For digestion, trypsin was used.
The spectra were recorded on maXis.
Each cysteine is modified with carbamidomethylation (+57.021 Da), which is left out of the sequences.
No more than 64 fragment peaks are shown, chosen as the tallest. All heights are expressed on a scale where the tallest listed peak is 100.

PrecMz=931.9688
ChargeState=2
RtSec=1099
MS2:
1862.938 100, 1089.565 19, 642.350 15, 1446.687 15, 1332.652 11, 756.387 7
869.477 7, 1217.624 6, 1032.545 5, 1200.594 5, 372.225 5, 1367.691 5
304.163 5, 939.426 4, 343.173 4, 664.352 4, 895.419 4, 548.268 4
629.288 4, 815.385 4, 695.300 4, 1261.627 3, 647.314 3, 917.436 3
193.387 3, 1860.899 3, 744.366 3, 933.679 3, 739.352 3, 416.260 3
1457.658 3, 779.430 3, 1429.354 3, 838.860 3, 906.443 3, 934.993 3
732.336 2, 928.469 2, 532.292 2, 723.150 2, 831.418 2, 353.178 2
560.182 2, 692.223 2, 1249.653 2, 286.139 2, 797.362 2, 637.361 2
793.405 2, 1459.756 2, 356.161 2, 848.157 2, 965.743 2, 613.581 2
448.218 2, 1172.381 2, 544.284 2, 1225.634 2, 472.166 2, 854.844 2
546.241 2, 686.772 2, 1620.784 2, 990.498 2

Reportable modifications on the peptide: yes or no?
No, there is none to report.

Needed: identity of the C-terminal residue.
Arginine, symbol R.

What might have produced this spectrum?
VGFLNDQGYINPEAVAR
Match confidence: very high

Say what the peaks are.
304.163 (b3) | 416.260 (y4) | 448.218 (internal-GYIN) | 629.288 (b6-NH3) | 642.350 (y6) | 756.387 (y7) | 869.477 (y8) | 1032.545 (y9) | 1089.565 (y10) | 1200.594 (y11-NH3) | 1217.624 (y11) | 1332.652 (y12) | 1446.687 (y13) | 1862.938 (parent)

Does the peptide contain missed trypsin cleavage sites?
No missed sites.

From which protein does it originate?
ABC-type transport system periplasmicsubstrate-binding protein (Probable substrate thiamine) (thiB1, Q9HMT5), residues 253 to 269.

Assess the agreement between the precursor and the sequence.
From the calculated m/z, 931.9734, an error of -4.9 ppm follows.

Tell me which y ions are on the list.
y4, y6, y7, y8, y9, y10, y11, y12 and y13.